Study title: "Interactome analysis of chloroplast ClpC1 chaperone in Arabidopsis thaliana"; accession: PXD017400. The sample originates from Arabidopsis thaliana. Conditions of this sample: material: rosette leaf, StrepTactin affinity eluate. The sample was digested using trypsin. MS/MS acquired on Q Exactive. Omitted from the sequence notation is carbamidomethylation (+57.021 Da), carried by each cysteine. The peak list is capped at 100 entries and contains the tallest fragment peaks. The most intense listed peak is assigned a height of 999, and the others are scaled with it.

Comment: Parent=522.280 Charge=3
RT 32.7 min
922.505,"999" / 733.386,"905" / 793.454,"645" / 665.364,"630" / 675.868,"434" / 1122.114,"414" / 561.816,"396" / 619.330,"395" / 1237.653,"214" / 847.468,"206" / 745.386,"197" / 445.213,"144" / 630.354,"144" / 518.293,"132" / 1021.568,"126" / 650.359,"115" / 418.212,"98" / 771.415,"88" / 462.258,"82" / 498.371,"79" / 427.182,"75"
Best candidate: VDIDTVEKFETLR
Est. probability: 0.99
Matched intensity: 75%
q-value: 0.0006
Neutral mass: 1563.818 Da
Order not shown by the fragments: E10-R13
Peak labels: 922.505 is y7; 733.386 is y12^2; 793.454 is y6; 665.364 is y5; 675.868 is y11^2; 561.816 is y9^2; 619.330 is y10^2; 1237.653 is y10; 518.293 is y4; 1021.568 is y8